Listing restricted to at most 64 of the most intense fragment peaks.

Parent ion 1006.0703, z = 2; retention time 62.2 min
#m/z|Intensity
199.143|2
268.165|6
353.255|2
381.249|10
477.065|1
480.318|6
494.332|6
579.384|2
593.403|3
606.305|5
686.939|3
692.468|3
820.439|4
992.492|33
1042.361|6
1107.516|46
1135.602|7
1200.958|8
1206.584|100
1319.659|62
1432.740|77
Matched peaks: y6 (606.305); y8 (820.439); y10 (992.492); y11 (1107.516); y12 (1206.584); y13 (1319.659); y14 (1432.740); b2 (199.143); b5 (480.318); b6 (579.384); b7 (692.468); internal-PAV (268.165); internal-VLPA (381.249); internal-PAVLL (494.332); internal-PAVLLV (593.403)
Sequence: VVLPAVLLVDGDTITTDAAK
Assignment confidence: probable
Mods: none; Molecular formula: C90H155N21O30; Error: +0.6 ppm; Share of listed intensity explained: 93%; Bond coverage: 9 of 19; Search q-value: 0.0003

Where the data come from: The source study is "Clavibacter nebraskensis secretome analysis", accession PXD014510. Taxonomy: Clavibacter nebraskensis NCPPB 2581. Recorded for this sample: material: bacterial secretome; strain: DOAB232 (weakly aggressive); medium: tomato xylem sap (non-host). Protease: trypsin. These spectra were measured on Q Exactive.